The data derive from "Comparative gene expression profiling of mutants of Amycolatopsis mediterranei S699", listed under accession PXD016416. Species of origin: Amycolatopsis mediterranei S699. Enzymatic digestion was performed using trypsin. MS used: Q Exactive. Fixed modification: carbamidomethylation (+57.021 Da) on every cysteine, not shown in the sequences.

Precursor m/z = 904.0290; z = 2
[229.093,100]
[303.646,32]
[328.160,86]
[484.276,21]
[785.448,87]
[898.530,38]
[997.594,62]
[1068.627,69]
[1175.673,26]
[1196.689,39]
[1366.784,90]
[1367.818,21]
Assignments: 229.093 = b2, 1366.784 = y13, 785.448 = y7, 328.160 = b3, 1068.627 = y10, 997.594 = y9, 1196.689 = y11, 898.530 = y8
Top candidate: NNVLGLQAVLPTGEIIR, probability 99%
Elemental formula: C80H139N23O24
Calculated monoisotopic mass: 1806.0363 Da
Precursor mass error: +3.9 ppm
Matched intensity: 85%
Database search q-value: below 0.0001
From protein: Oxidoreductase (RAM_40510, A0A9R0UD02)
Protein positions: 160-176
Species: Amycolatopsis mediterranei
Precursor neutral mass: 1806.043 Da
Order taken from the database: G5-L6, P11-R17